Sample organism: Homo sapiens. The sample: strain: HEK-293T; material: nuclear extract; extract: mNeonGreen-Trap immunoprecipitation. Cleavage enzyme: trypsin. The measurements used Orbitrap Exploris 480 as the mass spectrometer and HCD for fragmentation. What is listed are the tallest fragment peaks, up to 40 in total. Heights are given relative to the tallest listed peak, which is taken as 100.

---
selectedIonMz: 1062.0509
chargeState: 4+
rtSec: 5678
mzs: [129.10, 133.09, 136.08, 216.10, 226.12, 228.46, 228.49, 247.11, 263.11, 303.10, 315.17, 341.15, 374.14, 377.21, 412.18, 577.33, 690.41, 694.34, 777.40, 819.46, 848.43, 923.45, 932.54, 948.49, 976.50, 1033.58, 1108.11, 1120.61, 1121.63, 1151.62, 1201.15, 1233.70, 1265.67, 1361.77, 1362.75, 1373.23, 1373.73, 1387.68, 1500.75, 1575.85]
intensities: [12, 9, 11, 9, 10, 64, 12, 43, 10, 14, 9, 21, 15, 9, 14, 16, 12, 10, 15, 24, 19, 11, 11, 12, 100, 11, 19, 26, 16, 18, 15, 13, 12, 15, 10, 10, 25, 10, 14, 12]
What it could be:
1. RLASYWAQPQDALSQEVSPEVWKDVQLSTIELSITTR - firm
Modifications: none | Theoretical neutral mass: 4244.1754 Da | Matched intensity: 67% | Backbone bonds with an ion: 19 of 36 | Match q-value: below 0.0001 | Measured neutral mass: 4244.174 Da | Stretches of unproven order: R1-W6, P9-A12, S14-Q15, P19-K23, D24-V25, S33-I34, T35-R37
Fragment matches:
immonium Y: 136.08
internal SQ: 216.10
internal QP: 226.12
internal PQD: 341.15
y3: 377.21
internal PQDA: 412.18
y5: 577.33
y6: 690.41
b12^2+: 694.34
b6: 777.40
y7: 819.46
b7: 848.43
y8: 932.54
b8: 976.50
y9: 1033.58
y19^2+: 1108.11
y10: 1120.61
y20^2+: 1151.62
y21^2+: 1201.15
y11: 1233.70
y22^2+: 1265.67
y12: 1361.77
y24^2+: 1373.23
y24^2+ isotope: 1373.73
b12: 1387.68
b13: 1500.75
y14: 1575.85